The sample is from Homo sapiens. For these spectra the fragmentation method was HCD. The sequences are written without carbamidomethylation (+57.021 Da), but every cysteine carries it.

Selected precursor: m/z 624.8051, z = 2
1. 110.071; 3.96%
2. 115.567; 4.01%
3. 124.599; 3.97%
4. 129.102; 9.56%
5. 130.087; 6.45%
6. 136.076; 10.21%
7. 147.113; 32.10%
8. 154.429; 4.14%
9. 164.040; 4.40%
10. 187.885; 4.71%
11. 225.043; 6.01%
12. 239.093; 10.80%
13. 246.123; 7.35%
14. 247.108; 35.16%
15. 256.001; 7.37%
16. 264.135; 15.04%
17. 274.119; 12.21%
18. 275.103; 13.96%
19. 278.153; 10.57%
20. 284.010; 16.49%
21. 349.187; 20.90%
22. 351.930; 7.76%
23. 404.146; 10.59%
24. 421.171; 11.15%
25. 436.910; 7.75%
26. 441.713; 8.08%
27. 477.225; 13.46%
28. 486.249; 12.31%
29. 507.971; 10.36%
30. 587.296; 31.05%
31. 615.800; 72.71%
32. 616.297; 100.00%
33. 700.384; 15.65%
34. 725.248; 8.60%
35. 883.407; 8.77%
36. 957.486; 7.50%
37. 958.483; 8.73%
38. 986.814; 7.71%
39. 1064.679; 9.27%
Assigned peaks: 147.113 = y1 +K | 278.153 = y2 +M | 349.187 = y3 +A | 486.249 = y4 +H | 587.296 = y5 +T | 700.384 = y6 +L | 957.486 = y8 +EQ | 421.171 = b3 +QYE | 129.102 = y1-H2O | 130.087 = y1-NH3 | 274.119 = b2-H2O | 275.103 = b2-NH3 | 404.146 = b3-NH3 | 441.713 = b7-H2O^2+ | 477.225 = b8-H2O^2+ | 264.135 = a2 | 615.800 = precursor-H2O^2+ | 616.297 = precursor-NH3^2+ | 110.071 = H immonium | 136.076 = Y immonium | 958.483 = y8 M+1
Leading candidate: QYEQLTHAMK
Chance of being right: 0.99
Competing matches: -
Elemental formula: C54H85N15O17S; Calculated mass: 1247.5969 Da; Mass error: -1.0 ppm; Source protein: Putative methyltransferase NSUN7 (NSUN7, Q8NE18); Residues: 418-427; Species: Homo sapiens; Neutral mass: 1247.596 Da; Residues the ladder does not order: Q1-Y2